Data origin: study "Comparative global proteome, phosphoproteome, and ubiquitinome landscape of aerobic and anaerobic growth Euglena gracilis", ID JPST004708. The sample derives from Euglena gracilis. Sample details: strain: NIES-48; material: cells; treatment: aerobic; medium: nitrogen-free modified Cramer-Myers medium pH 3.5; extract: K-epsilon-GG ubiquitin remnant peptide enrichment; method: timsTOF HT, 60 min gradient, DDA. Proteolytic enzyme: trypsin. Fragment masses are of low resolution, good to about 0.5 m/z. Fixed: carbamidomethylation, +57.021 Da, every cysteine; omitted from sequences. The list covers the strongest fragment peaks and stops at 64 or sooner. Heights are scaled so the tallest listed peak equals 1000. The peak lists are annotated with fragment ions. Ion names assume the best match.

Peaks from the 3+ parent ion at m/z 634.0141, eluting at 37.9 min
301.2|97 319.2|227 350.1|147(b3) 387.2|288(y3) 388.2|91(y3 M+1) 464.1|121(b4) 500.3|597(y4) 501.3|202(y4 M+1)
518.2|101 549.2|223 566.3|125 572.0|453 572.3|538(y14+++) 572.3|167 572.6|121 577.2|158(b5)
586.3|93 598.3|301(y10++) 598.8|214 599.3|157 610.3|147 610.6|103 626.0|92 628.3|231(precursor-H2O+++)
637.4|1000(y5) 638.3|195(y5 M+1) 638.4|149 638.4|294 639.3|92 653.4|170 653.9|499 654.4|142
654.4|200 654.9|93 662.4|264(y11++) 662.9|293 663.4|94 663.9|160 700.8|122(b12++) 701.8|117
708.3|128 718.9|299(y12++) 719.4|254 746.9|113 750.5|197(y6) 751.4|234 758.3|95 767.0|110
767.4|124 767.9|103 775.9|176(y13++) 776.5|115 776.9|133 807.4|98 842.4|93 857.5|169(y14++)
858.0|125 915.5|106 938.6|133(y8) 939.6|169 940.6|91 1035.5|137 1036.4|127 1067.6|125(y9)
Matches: {"ADYNIQKESTLHLVLR": "99%"}
Elemental formula: C84H138N24O26 | Theoretical neutral mass: 1899.0214 Da | Error: -0.5 ppm | Matched intensity: 43% | Measured neutral mass: 1899.020 Da | Peptide ends: one end was not made by the enzyme